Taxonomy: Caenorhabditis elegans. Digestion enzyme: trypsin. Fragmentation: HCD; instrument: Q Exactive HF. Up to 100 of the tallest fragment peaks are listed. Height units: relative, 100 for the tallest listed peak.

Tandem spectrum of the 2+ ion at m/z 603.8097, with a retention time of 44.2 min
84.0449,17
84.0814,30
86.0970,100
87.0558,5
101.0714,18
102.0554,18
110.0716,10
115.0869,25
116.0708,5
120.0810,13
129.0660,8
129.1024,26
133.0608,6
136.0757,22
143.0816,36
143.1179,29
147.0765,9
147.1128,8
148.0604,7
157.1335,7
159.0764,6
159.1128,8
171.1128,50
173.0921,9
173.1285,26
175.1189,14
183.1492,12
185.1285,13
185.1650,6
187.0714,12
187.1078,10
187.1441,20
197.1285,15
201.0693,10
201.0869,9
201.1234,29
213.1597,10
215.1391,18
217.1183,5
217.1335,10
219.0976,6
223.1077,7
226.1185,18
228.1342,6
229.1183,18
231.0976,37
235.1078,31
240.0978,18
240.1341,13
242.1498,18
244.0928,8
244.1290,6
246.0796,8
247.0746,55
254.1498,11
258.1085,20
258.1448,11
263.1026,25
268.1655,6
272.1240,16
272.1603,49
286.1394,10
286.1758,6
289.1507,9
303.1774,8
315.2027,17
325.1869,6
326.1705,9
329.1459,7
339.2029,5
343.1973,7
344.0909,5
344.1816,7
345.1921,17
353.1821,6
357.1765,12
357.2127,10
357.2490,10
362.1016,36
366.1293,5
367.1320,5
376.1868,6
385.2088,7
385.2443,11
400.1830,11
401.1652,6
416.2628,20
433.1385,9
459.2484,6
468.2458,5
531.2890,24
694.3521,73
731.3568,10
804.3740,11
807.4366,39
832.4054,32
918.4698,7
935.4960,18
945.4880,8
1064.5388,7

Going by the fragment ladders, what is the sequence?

The precursor at m/z 603.8097 with charge 2+ has a neutral mass of 1205.605 Da.

Take water plus a proton (19.018) as the start and read the y series from the C-terminus:
y1 175.1189: +156.1011 = R
y2 303.1774: +128.0585 = Q
y3 416.2628: +113.0854 = L/I
y4 531.2890: +115.0262 = D
y5 694.3521: +163.0631 = Y
y6 807.4366: +113.0845 = L/I
y7 935.4960: +128.0594 = Q
y8 1064.5388: +129.0428 = E
Interval from the last y ion to the full peptide (MH+): 142.07 = a gap consistent with A + A

Stepping through the b ions from the N-terminus, beginning from a proton (1.007):
b2 143.0816: +142.0743 = a gap consistent with A + A
b3 272.1240: +129.0424 = E
b4 400.1830: +128.0590 = Q

These singly charged ions give only part of the sequence: <142.0743>EQLYDLQR. L is written for L/I.

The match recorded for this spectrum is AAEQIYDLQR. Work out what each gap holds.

Gap 142.0743 -> AA (142.074)
Its calculated mass is 1205.604 Da, and the precursor gives 1205.605.

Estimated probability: 99%
Explained peaks: y1 at 175.12; y2 at 303.18; y3 at 416.26; y4 at 531.29; y5 at 694.35; y6 at 807.44; y7 at 935.50; y8 at 1064.54; b2 at 143.08; b3 at 272.12; b4 at 400.18; y7-NH3 at 918.47; y7-H2O(2+) at 459.25; a2 at 115.09; a3 at 244.13; internal AEQ at 329.15; internal DLQ at 357.18; Imm-E-H2O at 84.04; Imm-L/I at 86.10; Imm-Q at 101.07; Imm-E at 102.06; Imm-Y at 136.08